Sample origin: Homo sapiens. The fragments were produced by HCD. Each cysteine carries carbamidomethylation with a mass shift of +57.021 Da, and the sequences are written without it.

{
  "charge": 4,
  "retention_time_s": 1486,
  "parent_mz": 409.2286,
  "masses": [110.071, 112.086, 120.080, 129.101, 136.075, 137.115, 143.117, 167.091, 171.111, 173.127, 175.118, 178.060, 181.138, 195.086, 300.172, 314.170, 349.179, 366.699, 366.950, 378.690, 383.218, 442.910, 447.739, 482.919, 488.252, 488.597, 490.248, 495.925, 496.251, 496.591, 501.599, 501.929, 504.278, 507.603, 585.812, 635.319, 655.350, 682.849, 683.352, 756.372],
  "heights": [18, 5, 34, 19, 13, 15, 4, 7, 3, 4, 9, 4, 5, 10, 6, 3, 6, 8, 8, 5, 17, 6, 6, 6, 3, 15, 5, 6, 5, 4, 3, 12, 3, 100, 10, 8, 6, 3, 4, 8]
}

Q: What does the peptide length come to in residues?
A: Peptide length = 13 residues.

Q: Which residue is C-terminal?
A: That is arginine (R).

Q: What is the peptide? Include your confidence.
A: IGHRYIEIFRSSR (0.99)

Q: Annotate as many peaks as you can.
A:
- y1, 175.118
- y3, 349.179
- y6++, 383.218
- y7++, 447.739
- y8++, 504.278
- y9++, 585.812
- y10+++, 442.910
- y11+++, 488.597
- y11++++, 366.699
- y12+++, 507.603
- b2, 171.111
- b5++, 314.170
- y4-NH3, 488.252
- y5-NH3, 635.319
- y10-NH3++, 655.350
- a2, 143.117
- internal GH-CO, 167.091
- internal GH, 195.086
- immonium H, 110.071
- immonium R-NH3, 112.086
- immonium F, 120.080
- immonium Y, 136.075
- y11++++ isotope, 366.950